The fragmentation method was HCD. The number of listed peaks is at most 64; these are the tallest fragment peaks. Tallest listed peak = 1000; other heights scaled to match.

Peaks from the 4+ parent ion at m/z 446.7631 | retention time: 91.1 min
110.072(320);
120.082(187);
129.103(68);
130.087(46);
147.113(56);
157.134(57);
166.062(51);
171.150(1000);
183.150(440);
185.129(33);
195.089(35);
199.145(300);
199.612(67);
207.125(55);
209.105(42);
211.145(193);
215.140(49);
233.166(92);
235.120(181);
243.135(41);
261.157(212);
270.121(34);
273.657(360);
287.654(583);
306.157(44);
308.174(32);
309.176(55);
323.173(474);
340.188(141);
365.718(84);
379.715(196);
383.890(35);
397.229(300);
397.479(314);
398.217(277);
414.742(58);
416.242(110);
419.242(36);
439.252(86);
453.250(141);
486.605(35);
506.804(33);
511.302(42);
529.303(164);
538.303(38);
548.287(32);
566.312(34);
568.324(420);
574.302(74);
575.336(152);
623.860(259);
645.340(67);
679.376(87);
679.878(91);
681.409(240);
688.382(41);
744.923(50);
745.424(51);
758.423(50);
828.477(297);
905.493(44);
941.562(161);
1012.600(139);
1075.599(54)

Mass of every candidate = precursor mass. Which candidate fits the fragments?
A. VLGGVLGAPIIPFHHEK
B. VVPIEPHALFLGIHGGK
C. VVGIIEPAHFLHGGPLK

Selected: B, VVPIEPHALFLGIHGGK. Ion matches (b and y): 3 for A, 20 for B and 3 for C.

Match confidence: 0.99
Fragment ions: H immonium 110.072 | F immonium 120.082 | y1-H2O 129.103 | y1-NH3 130.087 | y1 147.113 | int. AL-CO 157.134 | a2 171.150 | int. PI-CO 183.150 | int. AL 185.129 | int. HG 195.089 | b2 199.145 | y4 2+ 199.612 | int. PH-CO 207.125 | int. HA 209.105 | int. PI 211.145 | int. IE-CO 215.140 | int. PH 235.120 | int. IE 243.135 | y3 261.157 | int. PHA 306.157 | int. GIH 308.174 | int. PIE 340.188 | y11 3+ 383.890 | y15 4+ 397.229 | y15 4+ isotope 397.479 | y4 398.217 | y8 2+ 414.742 | y12 3+ 416.242 | int. PHAL 419.242 | y10 2+ 506.804 | y5 511.302 | y15 3+ 529.303 | int. PHALF 566.312 | y6 568.324 | int. PIEPH 574.302 | y11 2+ 575.336 | y12 2+ 623.860 | int. PIEPHA 645.340 | y13-H2O 2+ 679.376 | y13-H2O 2+ isotope 679.878 | y7 681.409 | y13 2+ 688.382 | y14 2+ 744.923 | y14 2+ isotope 745.424 | y8 828.477 | y9 941.562 | y10 1012.600